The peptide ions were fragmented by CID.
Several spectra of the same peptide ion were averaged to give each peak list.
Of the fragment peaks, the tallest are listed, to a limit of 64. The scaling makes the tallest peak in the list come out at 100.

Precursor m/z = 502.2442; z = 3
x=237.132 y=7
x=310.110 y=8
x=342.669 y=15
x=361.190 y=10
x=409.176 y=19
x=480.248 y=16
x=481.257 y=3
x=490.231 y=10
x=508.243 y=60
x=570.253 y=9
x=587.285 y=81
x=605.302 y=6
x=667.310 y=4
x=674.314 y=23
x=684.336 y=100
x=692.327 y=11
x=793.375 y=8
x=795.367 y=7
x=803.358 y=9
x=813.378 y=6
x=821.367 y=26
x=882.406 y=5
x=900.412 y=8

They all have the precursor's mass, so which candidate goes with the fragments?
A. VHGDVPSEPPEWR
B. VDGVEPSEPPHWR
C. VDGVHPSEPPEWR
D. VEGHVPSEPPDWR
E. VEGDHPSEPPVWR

Answer: A
A count of matched b and y ions gives 13 for A, 3 for B, 11 for C, 1 for D and 1 for E.

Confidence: confident
Peak assignments: 361.190 -> y2 | 490.231 -> y3 | 587.285 -> y4 | 684.336 -> y5 | 342.669 -> y5^2+ | 813.378 -> y6 | 900.412 -> y7 | 237.132 -> b2 | 409.176 -> b4 | 508.243 -> b5 | 605.302 -> b6 | 692.327 -> b7 | 821.367 -> b8 | 570.253 -> y4-NH3 | 667.310 -> y5-NH3 | 795.367 -> y6-H2O | 882.406 -> y7-H2O | 674.314 -> b7-H2O | 803.358 -> b8-H2O | 480.248 -> a5 | 793.375 -> a8 | 310.110 -> internal HGD | 481.257 -> a5 13C